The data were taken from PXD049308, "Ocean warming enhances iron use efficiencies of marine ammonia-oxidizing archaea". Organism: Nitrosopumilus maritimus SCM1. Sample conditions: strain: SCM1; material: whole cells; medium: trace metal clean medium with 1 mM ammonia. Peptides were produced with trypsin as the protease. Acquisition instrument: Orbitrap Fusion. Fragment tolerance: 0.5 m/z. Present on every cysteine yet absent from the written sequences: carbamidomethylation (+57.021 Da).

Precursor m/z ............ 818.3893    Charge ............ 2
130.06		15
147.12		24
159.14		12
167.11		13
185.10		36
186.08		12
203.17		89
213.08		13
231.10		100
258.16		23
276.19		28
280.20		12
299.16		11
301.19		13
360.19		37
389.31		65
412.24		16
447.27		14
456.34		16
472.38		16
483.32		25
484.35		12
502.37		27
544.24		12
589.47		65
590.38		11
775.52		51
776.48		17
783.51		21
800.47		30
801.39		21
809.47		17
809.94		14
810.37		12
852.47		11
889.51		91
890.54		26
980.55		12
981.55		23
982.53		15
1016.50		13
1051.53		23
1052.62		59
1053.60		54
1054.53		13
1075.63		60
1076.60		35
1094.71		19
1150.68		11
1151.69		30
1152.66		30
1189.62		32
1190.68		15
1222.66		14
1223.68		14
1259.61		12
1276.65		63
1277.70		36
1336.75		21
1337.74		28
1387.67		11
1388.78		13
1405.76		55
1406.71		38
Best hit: TEESNWNWSILEK (confident)
Share of listed intensity explained: 61%
Bonds covered: 11 of 12
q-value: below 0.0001
Protein: NAD(P)H-hydrate epimerase (nnrE, A9A432)
Measured neutral mass: 1634.764 Da
Order not shown by the fragments: T1-E2
Marked peaks: 147.12 = y1+; 159.14 = W immonium; 203.17 = a2+; 213.08 = b2-H2O+; 231.10 = b2+; 258.16 = y2-H2O+; 276.19 = y2+; 360.19 = b3+; 389.31 = y3+; 447.27 = b4+; 502.37 = y4+; 544.24 = b5-NH3+; 589.47 = y5+; 590.38 = y5+ isotope; 775.52 = y6+; 776.48 = y6+ isotope; 809.47 = precursor-H2O++; 889.51 = y7+; 890.54 = y7+ isotope; 1075.63 = y8+; 1076.60 = y8+ isotope; 1189.62 = y9+; 1190.68 = y9+ isotope; 1259.61 = y10-NH3+; 1276.65 = y10+; 1277.70 = y10+ isotope; 1387.67 = y11-H2O+; 1388.78 = y11-NH3+; 1405.76 = y11+; 1406.71 = y11+ isotope